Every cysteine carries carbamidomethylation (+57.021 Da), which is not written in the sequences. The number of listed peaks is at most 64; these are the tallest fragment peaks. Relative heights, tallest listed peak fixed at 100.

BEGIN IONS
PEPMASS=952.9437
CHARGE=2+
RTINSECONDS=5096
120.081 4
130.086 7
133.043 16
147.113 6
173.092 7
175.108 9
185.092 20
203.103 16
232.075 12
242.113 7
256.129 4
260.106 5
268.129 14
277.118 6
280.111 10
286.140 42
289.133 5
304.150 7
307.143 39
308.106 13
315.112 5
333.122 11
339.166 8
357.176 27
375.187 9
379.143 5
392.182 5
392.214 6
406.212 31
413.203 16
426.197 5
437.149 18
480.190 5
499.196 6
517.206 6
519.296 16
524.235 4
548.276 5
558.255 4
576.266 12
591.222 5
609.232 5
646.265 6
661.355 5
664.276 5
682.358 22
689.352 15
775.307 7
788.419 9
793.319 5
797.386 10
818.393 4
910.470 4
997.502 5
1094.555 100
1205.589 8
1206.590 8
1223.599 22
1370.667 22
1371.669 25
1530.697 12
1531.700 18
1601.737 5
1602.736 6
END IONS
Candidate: TTTACFEPSLDYIVCK
Conf.: 99%
Modified residues: only the fixed ones
Molecular formula: C83H129N19O28S2
Monoisotopic mass: 1903.8696 Da
Matched intensity: 87%
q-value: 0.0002
Protein match: Ammonium-dependent carbamoyl phosphate synthetase (A0A0F7ST74)
Protein's organism: Phaffia rhodozyma
Peak assignments: 147.11 y1 +K, 307.14 y2 +C, 406.21 y3 +V, 519.30 y4 +I, 682.36 y5 +Y, 797.39 y6 +D, 910.47 y7 +L, 997.50 y8 +S, 1094.56 y9 +P, 1223.60 y10 +E, 1370.67 y11 +F, 1530.70 y12 +C, 1601.74 y13 +A, 203.10 b2 +TT, 304.15 b3 +T, 375.19 b4 +A, 130.09 y1-NH3, 289.13 y2-H2O, 1205.59 y10-H2O, 185.09 b2-H2O, 286.14 b3-H2O, 357.18 b4-H2O, 517.21 b5-H2O, 664.28 b6-H2O, 793.32 b7-H2O, 175.11 a2, 173.09 int. TA, 232.08 int. AC, 260.11 int. VC, 277.12 int. FE, 280.11 int. CF-CO, 308.11 int. CF, 315.11 int. TAC-H2O, 333.12 int. TAC, 379.14 int. ACF, 392.18 int. LDY, 413.20 int. PSLD, 437.15 int. CFE, 480.19 int. TACF, 576.27 int. PSLDY, 689.35 int. PSLDYI, 120.08 immonium F, 133.04 immonium C(cam), 1206.59 y10-H2O iso1, 1371.67 y11 iso1, 1531.70 y12 iso1, 1602.74 y13 iso1

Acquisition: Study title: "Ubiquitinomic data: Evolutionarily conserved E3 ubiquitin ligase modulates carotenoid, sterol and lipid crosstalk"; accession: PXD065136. The sample analysed here came from Phaffia rhodozyma. The study asks how the E3 ubiquitin ligase PTR1 regulates carotenoid, sterol and lipid metabolism in the astaxanthin-producing yeast Xanthophyllomyces dendrorhous. Ubiquitinated peptides from wild-type strain CBS 6938 cells were compared with those from a PTR1-disrupted mutant. Protease: trypsin. For these measurements the instrument was Q Exactive HF-X and fragmentation was done by HCD.